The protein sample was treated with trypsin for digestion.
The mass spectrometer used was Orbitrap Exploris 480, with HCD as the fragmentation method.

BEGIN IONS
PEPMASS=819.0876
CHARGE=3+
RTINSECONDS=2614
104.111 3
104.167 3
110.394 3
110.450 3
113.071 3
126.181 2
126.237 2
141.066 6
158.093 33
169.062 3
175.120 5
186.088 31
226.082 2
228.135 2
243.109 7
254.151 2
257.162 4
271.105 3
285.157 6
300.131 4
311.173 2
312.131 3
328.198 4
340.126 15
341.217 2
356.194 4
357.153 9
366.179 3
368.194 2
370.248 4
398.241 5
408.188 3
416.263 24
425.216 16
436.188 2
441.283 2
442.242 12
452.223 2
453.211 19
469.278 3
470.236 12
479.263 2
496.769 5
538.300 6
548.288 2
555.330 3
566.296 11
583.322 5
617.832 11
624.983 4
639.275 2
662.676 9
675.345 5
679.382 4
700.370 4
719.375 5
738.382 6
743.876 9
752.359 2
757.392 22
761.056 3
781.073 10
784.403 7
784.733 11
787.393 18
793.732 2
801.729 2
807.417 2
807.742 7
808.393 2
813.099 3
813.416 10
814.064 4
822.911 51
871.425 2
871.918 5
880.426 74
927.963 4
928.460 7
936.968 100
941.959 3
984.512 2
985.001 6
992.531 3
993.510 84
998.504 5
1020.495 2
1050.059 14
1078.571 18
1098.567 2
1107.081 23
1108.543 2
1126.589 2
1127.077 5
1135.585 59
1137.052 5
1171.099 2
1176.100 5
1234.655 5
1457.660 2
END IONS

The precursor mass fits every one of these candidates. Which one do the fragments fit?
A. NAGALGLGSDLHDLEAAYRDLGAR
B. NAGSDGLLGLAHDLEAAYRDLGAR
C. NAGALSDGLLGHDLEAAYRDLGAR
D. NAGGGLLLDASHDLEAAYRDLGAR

D fits best.

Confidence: high
Assigned peaks: 936.968 y17²⁺; 993.510 y18²⁺; 880.426 y16²⁺; 1135.585 y22²⁺; 822.911 y15²⁺; 158.093 a2; 186.088 b2; 416.263 y4; 1107.081 y21²⁺; 757.392 y22³⁺; 453.211 b6-NH3; 787.393 y14²⁺; 1078.571 y20²⁺; 340.126 b5-NH3; 1050.059 y19²⁺; 442.242 a6; 470.236 b6; 566.296 b7-NH3; 617.832 y11²⁺; 813.416 precursor-NH3³⁺; 781.073 y23³⁺; 743.876 y13²⁺; 357.153 b5; 928.460 y17-NH3²⁺; 243.109 b3; 285.157 internal GGGL; 738.382 y21³⁺; 985.001 y18-NH3²⁺; 675.345 y12²⁺; 583.322 b7; 496.769 y9²⁺; 871.918 y16-NH3²⁺; 1234.655 y11; 1127.077 y22-NH3²⁺; 175.120 y1; 927.963 y17-H2O²⁺; 679.382 b8-NH3; 300.131 b4; 555.330 a7; 992.531 y9; 366.179 internal HDL; 169.062 b2-NH3; 228.135 internal GGL; 1171.099 y23²⁺; 452.223 b6-H2O; 984.512 y18-H2O²⁺; 871.425 y16-H2O²⁺; 226.082 b3-NH3; 1020.495 b20²⁺; 548.288 internal YRDL; 341.217 internal GGLL; 1098.567 y21-NH3²⁺